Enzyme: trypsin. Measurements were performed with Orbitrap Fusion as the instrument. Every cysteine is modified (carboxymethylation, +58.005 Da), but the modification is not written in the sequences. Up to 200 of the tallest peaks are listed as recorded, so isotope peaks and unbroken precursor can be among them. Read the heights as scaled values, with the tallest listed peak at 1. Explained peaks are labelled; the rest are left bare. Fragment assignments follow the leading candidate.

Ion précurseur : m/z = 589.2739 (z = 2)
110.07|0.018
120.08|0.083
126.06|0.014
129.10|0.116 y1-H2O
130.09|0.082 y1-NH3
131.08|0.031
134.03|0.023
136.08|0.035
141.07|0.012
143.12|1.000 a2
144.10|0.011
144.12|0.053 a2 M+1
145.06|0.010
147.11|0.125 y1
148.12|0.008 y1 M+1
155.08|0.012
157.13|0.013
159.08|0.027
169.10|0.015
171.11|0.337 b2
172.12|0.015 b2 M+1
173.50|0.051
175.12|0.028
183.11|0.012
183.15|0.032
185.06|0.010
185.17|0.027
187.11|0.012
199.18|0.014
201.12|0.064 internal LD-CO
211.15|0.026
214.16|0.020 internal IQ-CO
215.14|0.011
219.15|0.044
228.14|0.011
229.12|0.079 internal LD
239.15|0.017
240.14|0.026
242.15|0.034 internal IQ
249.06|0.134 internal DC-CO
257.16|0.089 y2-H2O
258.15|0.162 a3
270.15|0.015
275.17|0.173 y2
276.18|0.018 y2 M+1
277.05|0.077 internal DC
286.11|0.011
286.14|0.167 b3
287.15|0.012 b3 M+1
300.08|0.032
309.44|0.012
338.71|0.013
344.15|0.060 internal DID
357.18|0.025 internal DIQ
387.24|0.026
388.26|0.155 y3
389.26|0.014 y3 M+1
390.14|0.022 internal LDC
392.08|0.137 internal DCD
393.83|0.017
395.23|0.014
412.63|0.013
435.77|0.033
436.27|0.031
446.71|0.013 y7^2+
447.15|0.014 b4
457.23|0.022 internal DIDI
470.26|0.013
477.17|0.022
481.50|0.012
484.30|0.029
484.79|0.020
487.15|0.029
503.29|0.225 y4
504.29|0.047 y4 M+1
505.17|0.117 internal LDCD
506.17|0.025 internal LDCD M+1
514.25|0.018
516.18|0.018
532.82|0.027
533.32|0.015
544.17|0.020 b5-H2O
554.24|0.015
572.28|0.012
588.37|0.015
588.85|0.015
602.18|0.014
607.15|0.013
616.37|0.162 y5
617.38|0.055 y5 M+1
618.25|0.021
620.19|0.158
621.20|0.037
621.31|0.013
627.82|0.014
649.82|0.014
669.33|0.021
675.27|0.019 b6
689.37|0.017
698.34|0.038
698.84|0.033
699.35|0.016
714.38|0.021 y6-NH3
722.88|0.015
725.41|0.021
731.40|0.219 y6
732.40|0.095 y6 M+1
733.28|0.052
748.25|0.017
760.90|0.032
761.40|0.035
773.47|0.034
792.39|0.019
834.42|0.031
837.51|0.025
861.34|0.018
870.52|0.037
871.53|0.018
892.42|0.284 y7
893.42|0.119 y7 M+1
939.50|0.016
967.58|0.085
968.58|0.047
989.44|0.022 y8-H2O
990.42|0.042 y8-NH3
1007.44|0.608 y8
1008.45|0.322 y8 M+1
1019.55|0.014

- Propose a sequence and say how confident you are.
  GLDCDIDIQK (confident)

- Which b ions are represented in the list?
  b2, b3, b4 and b6.

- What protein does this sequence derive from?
  Tyrosine-protein phosphatase non-receptor type 6 (Ptpn6, P29351), residues 477 to 486.